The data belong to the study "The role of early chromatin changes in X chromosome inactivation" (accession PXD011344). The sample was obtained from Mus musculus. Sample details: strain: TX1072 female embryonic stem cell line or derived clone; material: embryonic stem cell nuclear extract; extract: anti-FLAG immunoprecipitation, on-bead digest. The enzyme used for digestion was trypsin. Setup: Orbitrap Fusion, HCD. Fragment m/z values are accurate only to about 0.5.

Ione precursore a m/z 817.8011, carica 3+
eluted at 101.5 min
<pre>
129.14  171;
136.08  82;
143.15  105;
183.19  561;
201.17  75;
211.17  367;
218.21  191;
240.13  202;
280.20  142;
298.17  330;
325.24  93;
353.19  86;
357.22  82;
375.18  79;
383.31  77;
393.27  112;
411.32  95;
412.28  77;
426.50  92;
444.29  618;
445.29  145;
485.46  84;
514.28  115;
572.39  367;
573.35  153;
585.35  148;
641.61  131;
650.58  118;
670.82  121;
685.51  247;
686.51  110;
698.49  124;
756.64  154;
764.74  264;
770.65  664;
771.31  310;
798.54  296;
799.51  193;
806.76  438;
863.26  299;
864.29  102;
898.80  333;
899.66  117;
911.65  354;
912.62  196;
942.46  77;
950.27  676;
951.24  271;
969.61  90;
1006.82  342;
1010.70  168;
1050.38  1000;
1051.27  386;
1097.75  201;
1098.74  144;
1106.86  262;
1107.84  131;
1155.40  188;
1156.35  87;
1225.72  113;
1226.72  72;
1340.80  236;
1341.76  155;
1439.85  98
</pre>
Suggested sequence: AAPLSLCALTAVDQSVLLLKPEAK (confident)
Mods: none
Precursor mass error: -0.1 ppm
Explained intensity: 63%
From protein: Pregnancy zone protein (Pzp, Q61838)
Protein positions: 588-611
Organism: Mus musculus
Neutral mass: 2450.381 Da
Stretches of unproven order: T10-A11, P21-E22, A23-K24
Peaks accounted for:
y20²⁺: 1050.38
y18²⁺: 950.27
y4: 444.29
y15²⁺: 806.76
y5: 572.39
y8: 911.65
y19²⁺: 1006.82
y17²⁺: 898.80
b16²⁺: 771.31
y16²⁺: 863.26
y7: 798.54
y21²⁺: 1106.86
y6: 685.51
y12: 1340.80
b3: 240.13
y10: 1097.75
y8 isotope: 912.62
y7 isotope: 799.51
y2: 218.21
y22²⁺: 1155.40
y1-H2O: 129.14
y9: 1010.70
y12 isotope: 1341.76
y5 isotope: 573.35
y4 isotope: 445.29
y10 isotope: 1098.74
y12²⁺: 670.82
y11: 1225.72
y6 isotope: 686.51
b2: 143.15
y13: 1439.85
a4: 325.24
b4: 353.19
y2-NH3: 201.17
b13: 1226.72